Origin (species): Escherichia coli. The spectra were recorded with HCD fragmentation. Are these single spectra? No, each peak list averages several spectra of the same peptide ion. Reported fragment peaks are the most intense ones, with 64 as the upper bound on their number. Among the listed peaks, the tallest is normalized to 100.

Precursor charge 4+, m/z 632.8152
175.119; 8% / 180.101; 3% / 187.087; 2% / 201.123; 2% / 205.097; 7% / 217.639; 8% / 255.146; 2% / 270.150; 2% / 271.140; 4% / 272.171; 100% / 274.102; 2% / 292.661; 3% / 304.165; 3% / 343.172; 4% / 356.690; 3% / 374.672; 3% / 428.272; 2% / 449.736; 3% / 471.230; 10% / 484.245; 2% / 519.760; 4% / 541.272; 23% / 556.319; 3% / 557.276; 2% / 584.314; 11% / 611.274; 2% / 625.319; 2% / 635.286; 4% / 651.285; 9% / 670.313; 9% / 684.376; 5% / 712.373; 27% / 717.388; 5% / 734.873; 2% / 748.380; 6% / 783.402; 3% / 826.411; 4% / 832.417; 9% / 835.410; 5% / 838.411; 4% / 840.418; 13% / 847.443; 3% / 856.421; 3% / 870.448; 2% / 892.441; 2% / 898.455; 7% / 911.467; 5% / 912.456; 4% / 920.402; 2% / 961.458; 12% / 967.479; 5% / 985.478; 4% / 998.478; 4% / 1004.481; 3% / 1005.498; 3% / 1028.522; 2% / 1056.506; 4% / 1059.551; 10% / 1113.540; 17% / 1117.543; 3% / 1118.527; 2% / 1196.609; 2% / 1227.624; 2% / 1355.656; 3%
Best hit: NNTFRRADQIQWSAGIEPGDPR
Certainty: 0.90
Modifications: none | Calculated monoisotopic mass: 2527.2316 Da | Cleavages seen: 8 of 21 | Taxon: Escherichia coli | Residues the ladder does not order: N1-W12, P18-D20
Peaks accounted for:
175.119; 8% "y1" / 180.101; 3% "?" / 187.087; 2% "?" / 201.123; 2% "?" / 205.097; 7% "?" / 217.639; 8% "?" / 255.146; 2% "y2-NH3" / 270.150; 2% "?" / 271.140; 4% "y5²⁺" / 272.171; 100% "y2" / 274.102; 2% "?" / 292.661; 3% "?" / 304.165; 3% "?" / 343.172; 4% "internal-RAD" / 356.690; 3% "?" / 374.672; 3% "?" / 428.272; 2% "?" / 449.736; 3% "?" / 471.230; 10% "internal-RADQ" / 484.245; 2% "?" / 519.760; 4% "?" / 541.272; 23% "y5" / 556.319; 3% "?" / 557.276; 2% "?" / 584.314; 11% "?" / 611.274; 2% "?" / 625.319; 2% "?" / 635.286; 4% "?" / 651.285; 9% "?" / 670.313; 9% "y6" / 684.376; 5% "?" / 712.373; 27% "?" / 717.388; 5% "?" / 734.873; 2% "?" / 748.380; 6% "?" / 783.402; 3% "y7" / 826.411; 4% "?" / 832.417; 9% "?" / 835.410; 5% "?" / 838.411; 4% "?" / 840.418; 13% "y8" / 847.443; 3% "?" / 856.421; 3% "?" / 870.448; 2% "?" / 892.441; 2% "?" / 898.455; 7% "?" / 911.467; 5% "y9" / 912.456; 4% "y9 iso1" / 920.402; 2% "?" / 961.458; 12% "?" / 967.479; 5% "?" / 985.478; 4% "b17-H2O²⁺" / 998.478; 4% "y10" / 1004.481; 3% "?" / 1005.498; 3% "?" / 1028.522; 2% "?" / 1056.506; 4% "?" / 1059.551; 10% "?" / 1113.540; 17% "?" / 1117.543; 3% "?" / 1118.527; 2% "?" / 1196.609; 2% "?" / 1227.624; 2% "?" / 1355.656; 3% "?"